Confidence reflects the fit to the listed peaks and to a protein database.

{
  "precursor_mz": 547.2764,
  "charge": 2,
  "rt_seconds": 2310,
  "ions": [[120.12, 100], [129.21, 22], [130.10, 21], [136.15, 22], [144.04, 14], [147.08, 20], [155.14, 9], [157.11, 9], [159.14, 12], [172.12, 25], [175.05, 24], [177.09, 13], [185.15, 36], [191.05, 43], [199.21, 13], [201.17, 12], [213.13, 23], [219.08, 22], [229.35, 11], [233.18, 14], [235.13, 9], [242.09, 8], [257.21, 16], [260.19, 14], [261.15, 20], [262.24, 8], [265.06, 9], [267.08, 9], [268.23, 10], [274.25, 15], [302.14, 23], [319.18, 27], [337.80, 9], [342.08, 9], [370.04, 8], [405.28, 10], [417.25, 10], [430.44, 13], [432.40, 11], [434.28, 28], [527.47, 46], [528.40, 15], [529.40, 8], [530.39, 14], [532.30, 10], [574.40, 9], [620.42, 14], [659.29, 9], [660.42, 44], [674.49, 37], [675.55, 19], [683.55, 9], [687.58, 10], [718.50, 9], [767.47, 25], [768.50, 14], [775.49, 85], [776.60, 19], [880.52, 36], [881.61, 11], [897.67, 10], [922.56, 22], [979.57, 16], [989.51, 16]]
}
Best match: NGFDILC(cam)VR
Reliability: very strong, 99%
PTMs: carbamidomethylation on C7
Chemical formula: C47H76N14O14S
Precursor mass error: -0.3 ppm
Cleavages seen: 7 of 8
From protein: 3-isopropylmalate dehydrogenase (leuB, P56933)
Explained peaks:
120.12: imm F
775.49: y6
660.42: y5
434.28: y3
319.18: b3
172.12: b2
175.05: y1
302.14: b3-NH3
922.56: y7
776.60: y6 isotope
979.57: y8
257.21: y2-NH3
274.25: y2
144.04: a2
417.25: y3-NH3 or b4-NH3
157.11: y1-H2O
155.14: b2-NH3

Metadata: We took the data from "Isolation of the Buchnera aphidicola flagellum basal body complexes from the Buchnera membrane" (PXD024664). Taxon: Buchnera aphidicola str. APS (Acyrthosiphon pisum). Sample conditions: strain: APS (symbiont of Acyrthosiphon pisum); material: Buchnera cells isolated from pea aphids; host: Acyrthosiphon pisum line LSR1, 4th instar. Protease for the digest: trypsin. MS instrument: Orbitrap Fusion. Fragment masses are of low resolution, good to about 0.5 m/z.